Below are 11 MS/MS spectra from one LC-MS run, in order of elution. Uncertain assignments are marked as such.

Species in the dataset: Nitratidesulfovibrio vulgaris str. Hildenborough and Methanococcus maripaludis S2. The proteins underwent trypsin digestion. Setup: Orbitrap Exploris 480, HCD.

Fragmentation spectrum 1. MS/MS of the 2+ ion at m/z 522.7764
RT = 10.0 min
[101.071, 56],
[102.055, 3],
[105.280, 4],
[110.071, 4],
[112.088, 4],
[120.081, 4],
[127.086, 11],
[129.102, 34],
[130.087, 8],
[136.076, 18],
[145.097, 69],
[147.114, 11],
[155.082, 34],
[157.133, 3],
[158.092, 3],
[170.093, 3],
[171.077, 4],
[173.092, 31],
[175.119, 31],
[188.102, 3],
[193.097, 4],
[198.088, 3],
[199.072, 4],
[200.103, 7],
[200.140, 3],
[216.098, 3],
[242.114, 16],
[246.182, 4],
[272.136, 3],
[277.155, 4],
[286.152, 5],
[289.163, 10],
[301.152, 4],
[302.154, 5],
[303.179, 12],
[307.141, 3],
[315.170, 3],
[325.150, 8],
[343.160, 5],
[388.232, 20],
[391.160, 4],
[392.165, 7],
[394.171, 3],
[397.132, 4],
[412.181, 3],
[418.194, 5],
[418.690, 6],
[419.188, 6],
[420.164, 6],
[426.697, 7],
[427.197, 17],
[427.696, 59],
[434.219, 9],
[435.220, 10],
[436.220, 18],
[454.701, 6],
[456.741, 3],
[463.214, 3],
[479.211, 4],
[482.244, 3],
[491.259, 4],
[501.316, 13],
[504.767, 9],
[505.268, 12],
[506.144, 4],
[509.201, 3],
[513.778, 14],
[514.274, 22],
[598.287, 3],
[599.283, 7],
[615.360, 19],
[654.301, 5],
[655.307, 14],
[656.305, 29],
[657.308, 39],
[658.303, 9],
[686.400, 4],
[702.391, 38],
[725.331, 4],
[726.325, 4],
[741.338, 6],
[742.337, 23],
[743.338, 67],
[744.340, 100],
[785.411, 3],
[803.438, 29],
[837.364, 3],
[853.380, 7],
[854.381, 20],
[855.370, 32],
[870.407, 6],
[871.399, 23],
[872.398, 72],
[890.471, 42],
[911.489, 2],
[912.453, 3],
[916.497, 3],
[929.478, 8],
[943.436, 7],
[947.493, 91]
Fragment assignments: 112.09 is imm R-NH3, 127.09 is a2, 155.08 is b2, 158.09 is y1-NH3, 175.12 is y1, 242.11 is b3, 272.14 is y2-NH3, 289.16 is y2, 315.17 is a4, 325.15 is b4-H2O, 343.16 is b4, 388.23 is y3, 412.18 is b5-H2O, 501.32 is y4, 615.36 is y5, 702.39 is y6, 803.44 is y7, 890.47 is y8, 929.48 is y9-H2O, 947.49 is y9
Top candidate: PGSTSNIVNR [0.99]
Formula: C42H73N15O16
Precursor mass error: +2.2 ppm
Explained intensity: 27%
Bonds covered: 9 of 9

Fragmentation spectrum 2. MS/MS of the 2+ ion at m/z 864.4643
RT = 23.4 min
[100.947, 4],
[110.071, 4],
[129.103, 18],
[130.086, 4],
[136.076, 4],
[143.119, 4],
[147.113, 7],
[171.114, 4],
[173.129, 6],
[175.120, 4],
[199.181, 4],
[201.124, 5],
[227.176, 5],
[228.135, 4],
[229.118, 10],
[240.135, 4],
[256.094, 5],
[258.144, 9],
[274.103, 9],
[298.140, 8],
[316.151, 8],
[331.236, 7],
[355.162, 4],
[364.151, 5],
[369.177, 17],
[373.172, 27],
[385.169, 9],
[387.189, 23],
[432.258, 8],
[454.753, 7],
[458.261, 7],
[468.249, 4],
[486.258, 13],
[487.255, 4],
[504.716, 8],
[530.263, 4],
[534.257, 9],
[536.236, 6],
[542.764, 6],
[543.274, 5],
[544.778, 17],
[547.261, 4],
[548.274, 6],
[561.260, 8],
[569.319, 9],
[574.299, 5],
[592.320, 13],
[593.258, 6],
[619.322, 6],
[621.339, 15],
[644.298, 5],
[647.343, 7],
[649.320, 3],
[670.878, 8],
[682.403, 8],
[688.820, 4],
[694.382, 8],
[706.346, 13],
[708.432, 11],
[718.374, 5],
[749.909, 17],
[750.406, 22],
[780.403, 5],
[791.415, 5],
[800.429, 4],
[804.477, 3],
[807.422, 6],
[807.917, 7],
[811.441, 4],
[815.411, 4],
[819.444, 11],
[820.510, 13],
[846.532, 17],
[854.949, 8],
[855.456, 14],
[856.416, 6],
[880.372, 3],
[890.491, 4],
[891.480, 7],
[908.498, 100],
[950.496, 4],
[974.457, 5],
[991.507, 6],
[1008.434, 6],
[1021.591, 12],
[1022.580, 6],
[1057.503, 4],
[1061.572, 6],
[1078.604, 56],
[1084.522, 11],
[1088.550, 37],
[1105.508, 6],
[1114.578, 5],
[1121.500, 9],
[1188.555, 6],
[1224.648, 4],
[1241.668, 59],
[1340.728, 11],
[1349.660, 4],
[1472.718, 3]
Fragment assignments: 110.07 is imm H, 129.10 is y1-H2O, 130.09 is y1-NH3, 136.08 is imm Y, 143.12 is internal AV-CO, 147.11 is y1, 171.11 is internal AV, 201.12 is a2, 229.12 is b2, 256.09 is internal DSA-H2O, 258.14 is y2-H2O, 274.10 is internal DSA, 298.14 is b3-H2O, 316.15 is b3, 369.18 is b4-H2O, 373.17 is internal DSAV, 387.19 is b4, 432.26 is y3, 454.75 is y7++, 458.26 is a5, 468.25 is b5-H2O, 486.26 is b5, 569.32 is y4, 621.34 is y10++, 649.32 is b6, 670.88 is y11++, 682.40 is y5, 706.35 is b7, 749.91 is y13++, 750.41 is y13++ 13C, 807.42 is y14++, 807.92 is y14++ 13C, 811.44 is y6, 854.95 is precursor-H2O++, 855.46 is precursor-NH3++, 890.49 is y7-H2O, 891.48 is y7-NH3, 908.50 is y7, 1021.59 is y8, 1061.57 is y9-NH3, 1078.60 is y9, 1224.65 is y10-NH3, 1241.67 is y10, 1340.73 is y11
Top candidate: IDSAVYGLPELHREK with an M+1 precursor [0.99]
Formula: C77H123N21O24
Explained intensity: 61%
Bonds covered: 13 of 14

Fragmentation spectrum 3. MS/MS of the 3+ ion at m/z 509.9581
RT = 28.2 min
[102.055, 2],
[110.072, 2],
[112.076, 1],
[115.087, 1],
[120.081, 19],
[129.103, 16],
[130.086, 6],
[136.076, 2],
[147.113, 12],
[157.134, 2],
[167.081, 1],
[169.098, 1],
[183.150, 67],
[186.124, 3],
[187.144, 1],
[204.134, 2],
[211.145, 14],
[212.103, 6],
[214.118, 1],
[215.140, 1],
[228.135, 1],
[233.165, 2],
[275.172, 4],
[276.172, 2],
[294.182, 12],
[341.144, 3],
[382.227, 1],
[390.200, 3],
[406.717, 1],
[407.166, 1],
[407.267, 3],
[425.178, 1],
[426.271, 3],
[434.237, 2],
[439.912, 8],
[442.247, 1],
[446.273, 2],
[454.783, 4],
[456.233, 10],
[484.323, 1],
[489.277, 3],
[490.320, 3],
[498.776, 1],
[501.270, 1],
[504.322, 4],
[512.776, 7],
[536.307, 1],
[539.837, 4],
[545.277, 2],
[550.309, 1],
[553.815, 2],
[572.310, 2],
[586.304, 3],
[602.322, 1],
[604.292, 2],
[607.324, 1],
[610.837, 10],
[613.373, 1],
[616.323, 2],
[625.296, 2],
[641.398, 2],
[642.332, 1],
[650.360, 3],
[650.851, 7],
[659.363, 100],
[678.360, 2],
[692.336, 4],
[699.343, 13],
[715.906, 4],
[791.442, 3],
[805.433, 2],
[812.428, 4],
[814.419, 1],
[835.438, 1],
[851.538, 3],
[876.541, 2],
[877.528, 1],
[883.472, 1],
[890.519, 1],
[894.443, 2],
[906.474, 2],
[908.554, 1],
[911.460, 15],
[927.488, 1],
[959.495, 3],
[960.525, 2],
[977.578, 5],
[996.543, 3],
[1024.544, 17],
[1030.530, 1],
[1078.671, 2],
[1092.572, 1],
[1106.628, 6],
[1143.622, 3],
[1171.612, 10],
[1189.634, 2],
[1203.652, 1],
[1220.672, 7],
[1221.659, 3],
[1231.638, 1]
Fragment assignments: 102.06 is imm E, 120.08 is imm F, 129.10 is y1-H2O, 130.09 is y1-NH3, 147.11 is y1, 183.15 is a2, 204.13 is y3++, 211.15 is b2, 212.10 is internal PN, 276.17 is y2-H2O, 294.18 is y2, 341.14 is internal PNE, 390.20 is internal EIF, 407.27 is y3, 439.91 is y11+++, 536.31 is y4, 553.82 is y9++, 602.32 is y10-NH3++, 610.84 is y10++, 650.36 is y11-H2O++, 650.85 is y11-NH3++, 659.36 is y11++, 715.91 is y12++, 876.54 is y7, 977.58 is y8, 1106.63 is y9, 1203.65 is y10-NH3, 1220.67 is y10
Top candidate: PIPNETARLEIFK [0.99]
Formula: C70H114N18O20
Precursor mass error: +4.4 ppm
Explained intensity: 62%
Bonds covered: 10 of 12

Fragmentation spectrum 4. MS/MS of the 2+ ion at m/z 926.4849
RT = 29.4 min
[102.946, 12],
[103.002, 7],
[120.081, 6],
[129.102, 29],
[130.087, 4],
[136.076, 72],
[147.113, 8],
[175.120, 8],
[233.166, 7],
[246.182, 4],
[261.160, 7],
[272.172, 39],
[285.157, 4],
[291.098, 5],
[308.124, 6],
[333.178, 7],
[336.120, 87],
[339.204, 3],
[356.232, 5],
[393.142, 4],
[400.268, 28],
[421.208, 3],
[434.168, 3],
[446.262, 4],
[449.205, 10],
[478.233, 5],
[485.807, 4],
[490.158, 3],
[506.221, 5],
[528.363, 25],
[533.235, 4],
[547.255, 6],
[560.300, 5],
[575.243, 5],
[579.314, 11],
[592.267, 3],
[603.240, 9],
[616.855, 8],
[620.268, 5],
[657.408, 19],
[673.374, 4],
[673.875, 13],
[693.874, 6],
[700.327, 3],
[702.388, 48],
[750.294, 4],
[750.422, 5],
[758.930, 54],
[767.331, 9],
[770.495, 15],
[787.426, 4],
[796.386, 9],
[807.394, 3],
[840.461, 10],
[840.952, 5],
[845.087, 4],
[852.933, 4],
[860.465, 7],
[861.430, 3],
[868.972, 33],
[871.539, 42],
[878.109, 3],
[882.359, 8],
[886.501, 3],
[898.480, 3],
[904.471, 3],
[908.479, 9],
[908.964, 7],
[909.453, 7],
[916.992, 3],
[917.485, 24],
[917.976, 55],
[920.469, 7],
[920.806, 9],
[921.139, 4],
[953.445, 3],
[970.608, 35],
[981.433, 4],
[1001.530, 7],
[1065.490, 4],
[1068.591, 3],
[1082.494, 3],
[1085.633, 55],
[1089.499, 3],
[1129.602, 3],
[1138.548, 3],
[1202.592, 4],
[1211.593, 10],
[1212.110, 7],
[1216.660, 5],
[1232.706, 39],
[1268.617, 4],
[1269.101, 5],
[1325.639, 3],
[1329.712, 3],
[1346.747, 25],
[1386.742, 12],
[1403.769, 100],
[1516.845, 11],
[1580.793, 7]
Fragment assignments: 120.08 is imm F, 136.08 is imm Y, 175.12 is y1, 272.17 is y2, 285.16 is internal IGN, 308.12 is a3, 336.12 is b3, 400.27 is y3, 421.21 is a4, 434.17 is internal GNFD, 449.21 is b4, 478.23 is a5, 485.81 is y8++, 506.22 is b5, 528.36 is y4, 603.24 is b6-NH3, 616.86 is y10++, 620.27 is b6, 657.41 is y5, 673.88 is y11++, 693.87 is y12-NH3++, 702.39 is y12++, 750.42 is y13-NH3++, 758.93 is y13++, 767.33 is b7, 770.50 is y6, 840.46 is y14++, 860.47 is y15-NH3++, 868.97 is y15++, 871.54 is y7, 882.36 is b8, 917.49 is precursor-H2O++, 917.98 is precursor-NH3++, 953.45 is a9, 970.61 is y8, 981.43 is b9, 1085.63 is y9, 1232.71 is y10, 1329.71 is y11-NH3, 1346.75 is y11, 1386.74 is y12-NH3, 1403.77 is y12, 1516.85 is y13, 1580.79 is b14
Top candidate: DGYIGNFDVTLEKKPR [0.99]
Formula: C83H130N22O26
Precursor mass error: +1.4 ppm
Explained intensity: 76%
Bonds covered: 15 of 15

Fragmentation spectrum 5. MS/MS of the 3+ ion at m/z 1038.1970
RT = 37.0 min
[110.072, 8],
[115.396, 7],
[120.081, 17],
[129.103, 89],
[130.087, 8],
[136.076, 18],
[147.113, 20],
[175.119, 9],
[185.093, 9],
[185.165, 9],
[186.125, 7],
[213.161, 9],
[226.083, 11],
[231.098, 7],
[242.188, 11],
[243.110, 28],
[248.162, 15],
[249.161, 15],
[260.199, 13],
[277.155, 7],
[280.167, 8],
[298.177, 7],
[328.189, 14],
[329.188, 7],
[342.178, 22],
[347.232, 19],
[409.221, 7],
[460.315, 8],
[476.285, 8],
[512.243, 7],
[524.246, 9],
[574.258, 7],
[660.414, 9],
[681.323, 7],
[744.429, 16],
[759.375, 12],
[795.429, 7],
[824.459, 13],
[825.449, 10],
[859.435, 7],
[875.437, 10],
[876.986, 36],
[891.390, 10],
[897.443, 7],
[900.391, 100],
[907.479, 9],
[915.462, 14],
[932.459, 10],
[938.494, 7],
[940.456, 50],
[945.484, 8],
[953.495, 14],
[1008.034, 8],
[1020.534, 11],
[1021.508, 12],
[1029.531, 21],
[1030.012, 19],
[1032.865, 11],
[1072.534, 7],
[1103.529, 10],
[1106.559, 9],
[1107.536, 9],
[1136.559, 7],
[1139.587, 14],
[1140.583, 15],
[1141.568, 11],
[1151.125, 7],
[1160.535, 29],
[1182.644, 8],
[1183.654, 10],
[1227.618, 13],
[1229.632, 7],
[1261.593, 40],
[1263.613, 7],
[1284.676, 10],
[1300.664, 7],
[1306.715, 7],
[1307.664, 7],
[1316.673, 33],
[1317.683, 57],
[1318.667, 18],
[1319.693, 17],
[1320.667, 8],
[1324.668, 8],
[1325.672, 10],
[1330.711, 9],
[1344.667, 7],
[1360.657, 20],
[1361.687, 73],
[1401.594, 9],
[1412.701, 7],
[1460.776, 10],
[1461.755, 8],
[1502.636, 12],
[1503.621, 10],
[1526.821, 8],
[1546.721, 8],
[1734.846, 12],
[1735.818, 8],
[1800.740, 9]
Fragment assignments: 120.08 is imm F, 129.10 is y1-H2O, 130.09 is y1-NH3, 136.08 is imm Y, 147.11 is y1, 242.19 is b2, 248.16 is y2, 347.23 is y3, 460.32 is y4, 824.46 is y7, 953.50 is y8, 1139.59 is y9, 1140.58 is y9 13C, 1182.64 is b11, 1183.65 is b11 13C, 1324.67 is y11, 1325.67 is y11 13C
Top candidate: KIPINEITSGEFVETEGQWESNYIVTK with an M+1 precursor [0.90]
Formula: C140H215N33O47
Explained intensity: 20%
Bonds covered: 10 of 26

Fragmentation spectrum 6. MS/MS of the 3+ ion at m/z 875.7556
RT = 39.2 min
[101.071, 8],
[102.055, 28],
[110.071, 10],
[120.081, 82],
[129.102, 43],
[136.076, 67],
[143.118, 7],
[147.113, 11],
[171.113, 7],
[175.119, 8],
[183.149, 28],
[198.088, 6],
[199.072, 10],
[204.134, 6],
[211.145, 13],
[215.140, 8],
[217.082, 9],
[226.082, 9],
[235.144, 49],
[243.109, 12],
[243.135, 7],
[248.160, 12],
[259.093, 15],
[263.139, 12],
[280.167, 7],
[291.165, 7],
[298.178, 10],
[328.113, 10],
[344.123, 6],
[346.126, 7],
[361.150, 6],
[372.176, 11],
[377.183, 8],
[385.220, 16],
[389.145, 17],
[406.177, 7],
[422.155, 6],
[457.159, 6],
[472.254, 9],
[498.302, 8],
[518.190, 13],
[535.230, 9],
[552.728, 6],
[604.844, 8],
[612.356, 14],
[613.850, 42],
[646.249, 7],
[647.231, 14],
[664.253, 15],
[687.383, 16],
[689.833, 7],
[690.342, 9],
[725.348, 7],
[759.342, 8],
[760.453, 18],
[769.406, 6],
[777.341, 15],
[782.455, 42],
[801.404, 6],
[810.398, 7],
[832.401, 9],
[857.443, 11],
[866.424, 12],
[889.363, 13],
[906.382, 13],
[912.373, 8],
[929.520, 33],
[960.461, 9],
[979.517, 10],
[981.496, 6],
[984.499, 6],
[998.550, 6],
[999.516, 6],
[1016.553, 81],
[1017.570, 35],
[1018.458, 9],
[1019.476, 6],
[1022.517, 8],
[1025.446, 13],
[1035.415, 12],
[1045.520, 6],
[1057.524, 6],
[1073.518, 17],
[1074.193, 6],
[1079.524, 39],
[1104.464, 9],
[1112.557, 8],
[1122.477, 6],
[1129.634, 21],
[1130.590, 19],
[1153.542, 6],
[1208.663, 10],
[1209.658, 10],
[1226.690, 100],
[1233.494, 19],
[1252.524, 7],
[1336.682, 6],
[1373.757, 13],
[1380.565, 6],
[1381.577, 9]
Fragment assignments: 101.07 is a1, 102.06 is imm E, 110.07 is imm H, 120.08 is imm F, 129.10 is y1-H2O, 136.08 is imm Y, 143.12 is internal GI-CO, 147.11 is y1, 171.11 is internal GI, 183.15 is internal PI-CO, 199.07 is internal ES-H2O, 211.15 is internal PI, 215.14 is internal EL-CO, 217.08 is internal ES, 226.08 is b2-NH3, 243.11 is b2, 243.14 is internal EL, 248.16 is y2, 259.09 is internal EE, 280.17 is internal PIS-H2O, 298.18 is internal PIS, 328.11 is internal EES-H2O, 346.13 is internal EES, 372.18 is internal EEL, 385.22 is y3, 389.15 is b3-NH3, 406.18 is b3, 422.16 is internal YEE, 498.30 is y4, 518.19 is b4-NH3, 604.84 is y11-H2O++, 613.85 is y11++, 646.25 is b5-H2O, 647.23 is b5-NH3, 664.25 is b5, 687.38 is y12++, 759.34 is b6-H2O, 777.34 is b6, 782.46 is y7, 889.36 is b7-NH3, 906.38 is b7, 929.52 is y8, 998.55 is y9-H2O, 999.52 is y9-NH3, 1016.55 is y9, 1035.42 is b8, 1045.52 is y18++, 1104.46 is b9-H2O, 1129.63 is y10, 1208.66 is y11-H2O, 1209.66 is y11-NH3, 1226.69 is y11, 1233.49 is b10-H2O, 1373.76 is y12, 1380.57 is b11-H2O, 1381.58 is b11-H2O 13C
Top candidate: QNYEELEESEFPISFGINLHTK with an M+1 precursor [0.99]
Formula: C118H174N28O40
Explained intensity: 69%
Bonds covered: 17 of 21

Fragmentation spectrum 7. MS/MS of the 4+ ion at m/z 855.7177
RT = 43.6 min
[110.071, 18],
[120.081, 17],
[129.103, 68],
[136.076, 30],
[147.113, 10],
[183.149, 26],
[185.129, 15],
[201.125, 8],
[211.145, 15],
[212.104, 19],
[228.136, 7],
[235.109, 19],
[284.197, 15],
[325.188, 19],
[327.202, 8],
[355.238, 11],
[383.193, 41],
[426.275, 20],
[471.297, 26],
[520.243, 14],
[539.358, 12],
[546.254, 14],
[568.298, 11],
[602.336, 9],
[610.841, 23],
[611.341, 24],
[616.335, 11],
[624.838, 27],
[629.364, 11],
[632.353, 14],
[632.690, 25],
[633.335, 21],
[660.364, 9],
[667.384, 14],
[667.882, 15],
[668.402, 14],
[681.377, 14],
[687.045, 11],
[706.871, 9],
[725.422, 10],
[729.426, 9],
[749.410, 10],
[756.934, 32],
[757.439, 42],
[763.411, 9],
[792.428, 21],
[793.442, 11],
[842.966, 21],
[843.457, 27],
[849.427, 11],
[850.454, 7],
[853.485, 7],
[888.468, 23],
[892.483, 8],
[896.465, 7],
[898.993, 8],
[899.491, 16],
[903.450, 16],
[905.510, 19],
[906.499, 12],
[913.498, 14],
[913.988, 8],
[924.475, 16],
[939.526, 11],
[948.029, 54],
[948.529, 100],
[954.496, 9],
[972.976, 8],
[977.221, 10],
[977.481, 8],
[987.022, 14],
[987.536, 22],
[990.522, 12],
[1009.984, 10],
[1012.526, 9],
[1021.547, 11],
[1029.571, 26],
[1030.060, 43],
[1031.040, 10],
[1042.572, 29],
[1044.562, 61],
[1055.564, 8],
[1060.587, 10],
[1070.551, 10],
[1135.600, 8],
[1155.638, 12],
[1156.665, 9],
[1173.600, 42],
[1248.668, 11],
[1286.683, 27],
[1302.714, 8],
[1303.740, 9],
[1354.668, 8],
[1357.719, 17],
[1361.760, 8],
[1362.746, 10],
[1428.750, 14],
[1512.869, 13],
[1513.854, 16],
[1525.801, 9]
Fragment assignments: 110.07 is imm H, 120.08 is imm F, 129.10 is y1-H2O, 136.08 is imm Y, 147.11 is y1, 235.11 is a2, 325.19 is internal PNI, 383.19 is internal PIGD, 471.30 is y4, 520.24 is b4, 568.30 is b9++, 611.34 is y6-H2O, 624.84 is b10++, 629.36 is y6, 632.35 is y17+++, 632.69 is y17+++ 13C, 633.34 is b5, 681.38 is b11++, 756.93 is y13++, 757.44 is y13++ 13C, 792.43 is y7, 842.97 is y15++, 888.47 is y8-NH3, 899.49 is y16++, 905.51 is y8, 924.48 is b7, 939.53 is y17-NH3++, 948.03 is y17++, 948.53 is y17++ 13C, 1021.55 is b8, 1029.57 is y18++, 1042.57 is y9, 1135.60 is b9, 1155.64 is y10, 1248.67 is b10, 1302.71 is y11, 1361.76 is b11, 1512.87 is y13
Top candidate: DFKEIKYPNIIYPIGDPIFIHLYGTPNLK with an M+1 precursor [0.98]
Formula: C166H248N36O42
Explained intensity: 51%
Bonds covered: 19 of 28

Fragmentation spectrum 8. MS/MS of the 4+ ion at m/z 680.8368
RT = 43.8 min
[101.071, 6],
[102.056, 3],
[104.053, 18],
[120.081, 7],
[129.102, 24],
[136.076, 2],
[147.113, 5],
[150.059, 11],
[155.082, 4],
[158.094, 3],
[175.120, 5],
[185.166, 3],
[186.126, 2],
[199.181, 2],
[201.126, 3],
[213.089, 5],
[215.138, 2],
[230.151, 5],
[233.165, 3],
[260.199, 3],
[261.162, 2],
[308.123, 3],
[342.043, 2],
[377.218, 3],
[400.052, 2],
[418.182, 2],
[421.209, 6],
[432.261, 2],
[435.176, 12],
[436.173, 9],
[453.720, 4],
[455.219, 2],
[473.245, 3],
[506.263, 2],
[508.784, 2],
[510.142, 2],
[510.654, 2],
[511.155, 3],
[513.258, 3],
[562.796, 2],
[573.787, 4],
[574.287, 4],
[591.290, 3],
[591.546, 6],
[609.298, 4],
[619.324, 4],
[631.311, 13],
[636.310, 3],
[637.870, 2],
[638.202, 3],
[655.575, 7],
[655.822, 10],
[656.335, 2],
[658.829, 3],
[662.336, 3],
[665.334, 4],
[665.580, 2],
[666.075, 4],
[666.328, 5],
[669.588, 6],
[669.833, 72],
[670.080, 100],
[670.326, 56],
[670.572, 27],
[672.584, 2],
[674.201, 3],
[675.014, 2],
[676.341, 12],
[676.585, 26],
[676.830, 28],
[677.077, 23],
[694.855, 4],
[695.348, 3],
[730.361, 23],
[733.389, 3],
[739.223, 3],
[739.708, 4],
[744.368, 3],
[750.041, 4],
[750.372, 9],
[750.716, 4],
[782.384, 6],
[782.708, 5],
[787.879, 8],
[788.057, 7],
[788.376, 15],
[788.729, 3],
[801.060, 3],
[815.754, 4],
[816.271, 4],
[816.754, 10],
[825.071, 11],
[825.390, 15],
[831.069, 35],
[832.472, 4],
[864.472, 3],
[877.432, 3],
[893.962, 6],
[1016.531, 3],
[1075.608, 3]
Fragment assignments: no assignments
Top candidate: none found

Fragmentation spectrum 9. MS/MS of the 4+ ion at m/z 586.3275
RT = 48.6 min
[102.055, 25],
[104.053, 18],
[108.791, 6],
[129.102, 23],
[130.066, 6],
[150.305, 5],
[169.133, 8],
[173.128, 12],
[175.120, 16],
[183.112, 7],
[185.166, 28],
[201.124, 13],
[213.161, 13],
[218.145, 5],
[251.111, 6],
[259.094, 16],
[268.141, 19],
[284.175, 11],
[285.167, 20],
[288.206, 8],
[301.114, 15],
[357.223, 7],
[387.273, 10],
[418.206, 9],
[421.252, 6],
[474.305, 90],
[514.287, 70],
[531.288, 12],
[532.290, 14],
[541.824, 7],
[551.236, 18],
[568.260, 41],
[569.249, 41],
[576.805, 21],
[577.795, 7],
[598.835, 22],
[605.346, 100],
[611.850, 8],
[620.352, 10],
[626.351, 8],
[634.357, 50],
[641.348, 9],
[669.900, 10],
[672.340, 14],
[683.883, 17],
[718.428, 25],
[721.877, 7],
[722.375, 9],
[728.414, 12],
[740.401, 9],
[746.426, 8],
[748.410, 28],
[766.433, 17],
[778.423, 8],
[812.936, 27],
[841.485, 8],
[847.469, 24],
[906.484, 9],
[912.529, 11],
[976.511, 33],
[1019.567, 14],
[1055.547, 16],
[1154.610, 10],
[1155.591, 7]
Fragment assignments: 102.06 is imm E, 104.05 is imm M, 175.12 is y1, 185.17 is a2, 213.16 is b2, 259.09 is internal EE, 288.21 is y2, 301.11 is internal DNA, 387.27 is y3, 474.31 is y4, 541.82 is b10++, 598.84 is b11++, 605.35 is y5, 634.36 is b12++, 683.88 is b13++, 718.43 is y6, 748.41 is b14++, 812.94 is b15++, 847.47 is y7, 976.51 is y8
Top candidate: IVKNKN[Deamidated]GLVDNAVEELMSVLR [0.80] / IVKN[Deamidated]KNGLVDNAVEELMSVLR [0.15] / IVKNKNGLVDN[Deamidated]AVEELMSVLR [0.05]
Positional isomers that this scan does not fully resolve.

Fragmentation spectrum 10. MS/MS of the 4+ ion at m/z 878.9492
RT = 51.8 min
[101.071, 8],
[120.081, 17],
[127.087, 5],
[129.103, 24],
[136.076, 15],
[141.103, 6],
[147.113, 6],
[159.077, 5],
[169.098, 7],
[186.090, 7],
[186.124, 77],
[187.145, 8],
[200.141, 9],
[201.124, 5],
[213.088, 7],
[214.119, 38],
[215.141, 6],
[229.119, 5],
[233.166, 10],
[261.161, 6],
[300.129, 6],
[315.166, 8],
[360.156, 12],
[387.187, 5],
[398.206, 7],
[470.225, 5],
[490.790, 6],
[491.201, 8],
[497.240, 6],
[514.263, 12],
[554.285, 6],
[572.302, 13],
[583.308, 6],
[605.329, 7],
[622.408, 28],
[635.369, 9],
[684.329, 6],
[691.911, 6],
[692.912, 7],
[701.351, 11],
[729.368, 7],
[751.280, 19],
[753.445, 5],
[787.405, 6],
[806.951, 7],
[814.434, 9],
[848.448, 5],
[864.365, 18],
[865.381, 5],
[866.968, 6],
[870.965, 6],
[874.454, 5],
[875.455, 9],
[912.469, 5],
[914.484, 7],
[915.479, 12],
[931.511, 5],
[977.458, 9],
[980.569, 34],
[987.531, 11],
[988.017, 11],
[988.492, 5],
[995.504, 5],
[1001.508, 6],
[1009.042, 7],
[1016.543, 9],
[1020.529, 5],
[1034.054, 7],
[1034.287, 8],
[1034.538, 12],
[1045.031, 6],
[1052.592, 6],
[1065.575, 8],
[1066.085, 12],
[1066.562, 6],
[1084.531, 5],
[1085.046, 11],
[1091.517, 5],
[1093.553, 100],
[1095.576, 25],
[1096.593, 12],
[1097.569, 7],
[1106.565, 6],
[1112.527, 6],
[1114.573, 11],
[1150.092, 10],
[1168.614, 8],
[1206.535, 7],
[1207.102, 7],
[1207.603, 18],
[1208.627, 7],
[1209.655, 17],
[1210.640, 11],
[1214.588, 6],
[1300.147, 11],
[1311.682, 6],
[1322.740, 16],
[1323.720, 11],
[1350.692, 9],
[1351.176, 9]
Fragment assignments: 101.07 is imm Q, 120.08 is imm F, 129.10 is y1-H2O, 147.11 is y1, 159.08 is internal TG, 186.12 is a2, 187.15 is internal LT-CO, 201.12 is internal VT, 213.09 is internal PD, 214.12 is b2, 215.14 is internal LT, 229.12 is internal VE, 300.13 is internal GQN, 315.17 is b3, 360.16 is internal PDF, 387.19 is internal TGVE, 398.21 is b4-H2O, 490.79 is y9++, 491.20 is internal PDFM, 554.29 is b6-H2O, 572.30 is b6, 605.33 is y11++, 622.41 is y5, 684.33 is b7-NH3, 701.35 is b7, 729.37 is y19+++, 751.28 is internal PDFMME, 753.45 is y6, 814.43 is b8, 848.45 is y15++, 874.45 is precursor-H2O++++, 915.48 is b9, 980.57 is y9, 1045.03 is y18++, 1084.53 is y19-H2O++, 1085.05 is y19-NH3++, 1093.55 is y19++, 1150.09 is y20++, 1207.10 is y21++, 1207.60 is y21++ 13C, 1209.66 is y11, 1214.59 is b12, 1322.74 is y12
Top candidate: NVTTGVELTGQNLPDFMMEILNN[Deamidated]GGLMPHLKK [0.90] / NVTTGVELTGQNLPDFMMEILN[Deamidated]NGGLMPHLKK [0.10]
Positional isomers that this scan does not fully resolve.
Formula: C153H250N40O48S3
Precursor mass error: +4.7 ppm
Explained intensity: 57%
Bonds covered: 17 of 31

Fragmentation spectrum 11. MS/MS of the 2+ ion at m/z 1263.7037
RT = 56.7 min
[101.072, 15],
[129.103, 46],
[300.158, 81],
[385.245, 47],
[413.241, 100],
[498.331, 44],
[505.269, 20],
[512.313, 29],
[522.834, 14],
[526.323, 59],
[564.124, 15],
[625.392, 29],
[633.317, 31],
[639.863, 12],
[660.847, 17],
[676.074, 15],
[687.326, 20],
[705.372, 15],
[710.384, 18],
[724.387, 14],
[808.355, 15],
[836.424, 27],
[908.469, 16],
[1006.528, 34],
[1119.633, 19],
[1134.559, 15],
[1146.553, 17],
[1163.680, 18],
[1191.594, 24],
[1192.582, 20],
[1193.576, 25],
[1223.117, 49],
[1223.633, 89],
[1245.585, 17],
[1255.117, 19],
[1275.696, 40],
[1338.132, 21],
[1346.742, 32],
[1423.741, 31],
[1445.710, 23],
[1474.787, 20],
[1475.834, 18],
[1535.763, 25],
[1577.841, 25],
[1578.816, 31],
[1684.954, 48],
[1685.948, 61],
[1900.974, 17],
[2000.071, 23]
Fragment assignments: 101.07 is imm Q, 129.10 is y1-H2O, 300.16 is b3, 385.25 is a4, 413.24 is b4, 498.33 is a5, 505.27 is y5, 526.32 is b5, 625.39 is b6, 705.37 is y7, 836.42 is y8, 1006.53 is y10, 1275.70 is y13, 1346.74 is y14, 1474.79 is y15, 1684.95 is y17, 1685.95 is y17 13C, 1900.97 is y19, 2000.07 is y20
Top candidate: LADLIVTDPLQAGVIAVMTVADTAK with an M+1 precursor [0.60] / IADLIVTDPLQAGVIAVMTVADTAK with an M+1 precursor [0.35]
Leucine and isoleucine cannot be told apart here.